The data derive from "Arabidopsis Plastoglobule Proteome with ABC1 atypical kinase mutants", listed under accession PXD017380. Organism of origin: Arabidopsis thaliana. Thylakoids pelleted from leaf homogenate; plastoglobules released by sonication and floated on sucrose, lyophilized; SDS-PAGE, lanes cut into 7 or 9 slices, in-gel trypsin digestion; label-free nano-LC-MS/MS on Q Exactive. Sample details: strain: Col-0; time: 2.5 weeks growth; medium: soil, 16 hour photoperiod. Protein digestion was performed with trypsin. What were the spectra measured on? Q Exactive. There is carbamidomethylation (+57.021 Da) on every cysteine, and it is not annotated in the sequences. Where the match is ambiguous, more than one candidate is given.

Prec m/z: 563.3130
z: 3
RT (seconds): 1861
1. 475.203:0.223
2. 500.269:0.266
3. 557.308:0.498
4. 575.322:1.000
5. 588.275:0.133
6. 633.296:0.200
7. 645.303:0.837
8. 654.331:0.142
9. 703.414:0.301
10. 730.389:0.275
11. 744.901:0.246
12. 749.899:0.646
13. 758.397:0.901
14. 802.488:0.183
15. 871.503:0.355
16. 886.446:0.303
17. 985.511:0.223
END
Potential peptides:
1. KACDLGLQVKPW[Dioxidation]IK (confidence 0.85)
Modified residues: dioxidation on W12; Formula: C76H126N20O21S; Theoretical neutral mass: 1686.9127 Da; Precursor mass error: +2.6 ppm; Intensity explained: 76%; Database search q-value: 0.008; Neutral mass: 1686.917 Da
Interpreted peaks: y4+ = 575.322, b7+ = 758.397, b6+ = 645.303, b10++ = 557.308, b8+ = 886.446, y5+ = 703.414, a7+ = 730.389, y12++ = 744.901, b9+ = 985.511, b4+ = 475.203, y6+ = 802.488, b5+ = 588.275